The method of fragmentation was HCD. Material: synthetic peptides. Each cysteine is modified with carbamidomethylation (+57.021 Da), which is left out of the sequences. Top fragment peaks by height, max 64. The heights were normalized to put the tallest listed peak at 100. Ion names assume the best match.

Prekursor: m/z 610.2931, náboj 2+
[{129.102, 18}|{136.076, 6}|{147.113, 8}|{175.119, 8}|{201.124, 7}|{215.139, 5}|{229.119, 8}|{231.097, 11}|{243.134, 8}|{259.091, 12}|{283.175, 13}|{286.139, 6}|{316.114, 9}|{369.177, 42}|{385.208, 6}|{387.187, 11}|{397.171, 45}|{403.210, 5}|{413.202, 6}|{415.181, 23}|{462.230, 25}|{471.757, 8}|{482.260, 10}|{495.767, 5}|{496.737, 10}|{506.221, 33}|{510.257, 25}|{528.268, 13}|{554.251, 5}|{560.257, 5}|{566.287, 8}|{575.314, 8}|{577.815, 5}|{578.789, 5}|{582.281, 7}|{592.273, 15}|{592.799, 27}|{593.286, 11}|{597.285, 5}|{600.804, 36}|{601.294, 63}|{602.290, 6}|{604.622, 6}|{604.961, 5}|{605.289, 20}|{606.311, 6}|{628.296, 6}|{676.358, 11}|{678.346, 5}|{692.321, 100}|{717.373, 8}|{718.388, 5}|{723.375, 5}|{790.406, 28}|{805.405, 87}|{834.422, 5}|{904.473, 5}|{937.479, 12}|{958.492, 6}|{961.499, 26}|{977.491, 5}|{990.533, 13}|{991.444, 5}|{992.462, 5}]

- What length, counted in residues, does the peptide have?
  A total of 11 residues.

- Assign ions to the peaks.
  175.119 = y1, 201.124 = internal IS, 231.097 = a2, 259.091 = b2, 286.139 = internal EGV, 316.114 = b3, 387.187 = a4, 397.171 = b4-H2O, 403.210 = y7++, 415.181 = b4, 506.221 = y4, 510.257 = b5-H2O, 528.268 = b5, 597.285 = b6-H2O, 601.294 = precursor-H2O++, 605.289 = y5, 692.321 = y6, 805.405 = y7, 904.473 = y8, 961.499 = y9

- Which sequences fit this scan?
  EEGVISVSEDR
P(correct): 99%

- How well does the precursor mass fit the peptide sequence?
  The expected m/z is 610.2937, making the error -1.0 ppm.

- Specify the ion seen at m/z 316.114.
  The m/z 316.114 peak is b3, meaning the first 3 residues (EEG), charge 1+.

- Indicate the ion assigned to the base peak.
  m/z 692.321 corresponds to y6, i.e. the last 6 residues (SVSEDR), charge 1+.